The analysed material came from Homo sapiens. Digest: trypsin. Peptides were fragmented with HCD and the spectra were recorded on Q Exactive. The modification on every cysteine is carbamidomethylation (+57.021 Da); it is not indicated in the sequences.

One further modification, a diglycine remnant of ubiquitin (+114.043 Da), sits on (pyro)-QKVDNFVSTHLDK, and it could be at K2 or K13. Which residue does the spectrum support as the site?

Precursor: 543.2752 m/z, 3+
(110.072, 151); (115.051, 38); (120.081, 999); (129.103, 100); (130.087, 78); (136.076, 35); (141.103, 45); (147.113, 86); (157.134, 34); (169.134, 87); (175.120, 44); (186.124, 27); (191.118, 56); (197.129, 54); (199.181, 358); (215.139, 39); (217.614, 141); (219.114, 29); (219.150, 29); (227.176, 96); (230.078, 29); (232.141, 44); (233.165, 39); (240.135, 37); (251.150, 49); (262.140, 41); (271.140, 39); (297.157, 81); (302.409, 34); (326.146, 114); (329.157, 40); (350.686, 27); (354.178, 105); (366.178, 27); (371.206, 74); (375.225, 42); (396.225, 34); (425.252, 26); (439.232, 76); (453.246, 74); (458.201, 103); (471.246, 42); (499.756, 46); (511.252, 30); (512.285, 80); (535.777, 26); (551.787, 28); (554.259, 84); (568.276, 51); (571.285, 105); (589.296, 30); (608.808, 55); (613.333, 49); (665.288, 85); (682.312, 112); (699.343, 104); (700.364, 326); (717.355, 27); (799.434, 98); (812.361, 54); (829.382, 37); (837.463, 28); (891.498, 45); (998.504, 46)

The modification is located at K2, i.e. (pyro)-QK(gg)VDNFVSTHLDK. The modification must be on K2, not on K13, to fit b2 at 354.178, b5 at 682.312 and y6 at 700.364.

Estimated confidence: 99%
Interpreted peaks: {"110.072": "H immonium", "120.081": "F immonium", "129.103": "y1-H2O", "130.087": "y1-NH3", "147.113": "y1", "230.078": "int DN", "251.150": "int HL", "262.140": "y2", "326.146": "int STH", "350.686": "y6^2+", "354.178": "b2", "366.178": "int HLD", "375.225": "y3", "425.252": "a3", "439.232": "int STHL", "453.246": "b3", "512.285": "y4", "568.276": "b4", "571.285": "int K(gg)VDN", "613.333": "y5", "665.288": "b5-NH3", "682.312": "b5", "700.364": "y6", "799.434": "y7", "812.361": "b6-NH3", "829.382": "b6"}